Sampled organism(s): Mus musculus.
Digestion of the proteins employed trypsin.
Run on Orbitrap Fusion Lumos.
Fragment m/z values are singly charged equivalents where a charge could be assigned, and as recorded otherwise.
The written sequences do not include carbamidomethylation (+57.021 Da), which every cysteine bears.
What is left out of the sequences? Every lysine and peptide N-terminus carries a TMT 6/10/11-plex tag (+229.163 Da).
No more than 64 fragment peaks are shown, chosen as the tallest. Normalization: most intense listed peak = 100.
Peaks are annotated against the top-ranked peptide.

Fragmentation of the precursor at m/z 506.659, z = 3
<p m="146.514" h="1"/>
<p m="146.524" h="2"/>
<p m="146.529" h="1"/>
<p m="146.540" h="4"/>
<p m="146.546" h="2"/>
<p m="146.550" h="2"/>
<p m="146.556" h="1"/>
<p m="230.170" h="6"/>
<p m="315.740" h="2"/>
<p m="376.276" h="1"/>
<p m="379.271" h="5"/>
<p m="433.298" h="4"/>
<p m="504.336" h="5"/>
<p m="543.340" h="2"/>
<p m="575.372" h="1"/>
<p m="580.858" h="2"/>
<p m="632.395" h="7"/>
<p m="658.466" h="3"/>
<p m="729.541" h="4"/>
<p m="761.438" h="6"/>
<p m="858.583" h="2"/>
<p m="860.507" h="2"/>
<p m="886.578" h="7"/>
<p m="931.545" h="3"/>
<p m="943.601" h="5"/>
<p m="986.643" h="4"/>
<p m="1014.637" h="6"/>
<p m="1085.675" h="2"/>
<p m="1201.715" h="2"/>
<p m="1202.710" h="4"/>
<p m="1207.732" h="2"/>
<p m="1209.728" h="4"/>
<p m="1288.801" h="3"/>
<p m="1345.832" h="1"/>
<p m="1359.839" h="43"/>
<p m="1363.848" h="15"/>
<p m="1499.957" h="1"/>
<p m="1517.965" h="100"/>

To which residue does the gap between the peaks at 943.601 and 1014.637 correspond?
Delta = 71.036; match: alanine (A) (residue mass 71.037).

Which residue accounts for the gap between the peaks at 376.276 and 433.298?
The observed gap, 57.022, agrees with the residue mass of glycine (G), 57.021.

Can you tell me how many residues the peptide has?
9 residues long.

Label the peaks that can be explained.
- 1517.965: prec
- 886.578: b4
- 632.395: y5
- 230.170: whole tag
- 1014.637: b6
- 761.438: y6
- 379.271: b3 2+
- 943.601: b5
- 504.336: y3
- 729.541: a3
- 433.298: y2
- 986.643: a6
- 931.545: y8
- 658.466: b2
- 858.583: a4
- 860.507: y7
- 543.340: b7 2+
- 1085.675: b7
- 376.276: y1
- 575.372: y4

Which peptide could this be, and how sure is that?
- KAVEGAAGK: almost certain

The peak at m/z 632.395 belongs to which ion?
m/z 632.395 is due to y5, that is, the last 5 residues (GAAGK), charge 1+.

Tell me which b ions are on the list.
b2, b3, b4, b5, b6 and b7.

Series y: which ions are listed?
y1, y2, y3, y4, y5, y6, y7 and y8.

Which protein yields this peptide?
Peptidyl-prolyl cis-trans isomerase FKBP5 (Fkbp5, Q64378), residues 432 to 440.